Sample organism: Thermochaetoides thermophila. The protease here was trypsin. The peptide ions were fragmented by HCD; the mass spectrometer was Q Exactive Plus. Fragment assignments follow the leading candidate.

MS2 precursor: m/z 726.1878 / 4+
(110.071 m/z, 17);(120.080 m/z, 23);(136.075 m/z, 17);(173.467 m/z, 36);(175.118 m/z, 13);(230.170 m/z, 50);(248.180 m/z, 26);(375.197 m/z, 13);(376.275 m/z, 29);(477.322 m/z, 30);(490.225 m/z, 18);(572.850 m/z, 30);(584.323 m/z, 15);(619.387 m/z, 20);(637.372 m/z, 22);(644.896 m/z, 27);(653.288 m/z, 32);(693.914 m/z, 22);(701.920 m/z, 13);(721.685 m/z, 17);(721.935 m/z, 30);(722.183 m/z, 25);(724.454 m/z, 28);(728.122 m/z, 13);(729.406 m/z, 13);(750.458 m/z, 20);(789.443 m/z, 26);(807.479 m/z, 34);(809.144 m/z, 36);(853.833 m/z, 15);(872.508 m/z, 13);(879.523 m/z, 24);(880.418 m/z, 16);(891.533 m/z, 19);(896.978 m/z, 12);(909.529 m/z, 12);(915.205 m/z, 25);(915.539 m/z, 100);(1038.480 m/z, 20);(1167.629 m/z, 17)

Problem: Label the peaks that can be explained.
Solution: y1 +K[TMT6plex] 376.28, y2 +T 477.32, y7++ 644.90, y8++ +N 701.92, y11++ +ELL 879.52, y16+++ 853.83, b6++ 572.85, b7++ +E 637.37, b8++ +L 693.91, b9++ +L 750.46, b10++ +N 807.48, b15+++ 809.14, parent-H2O++++ 721.69, parent-NH3++++ 721.94, cleaved tag 230.17, parent-NH3++++ iso1 722.18

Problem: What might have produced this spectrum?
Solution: [TMT6plex]-LEISK[TMT6plex]DELLNPIK[TMT6plex]Q[Deamidated]DTK[TMT6plex] (90%)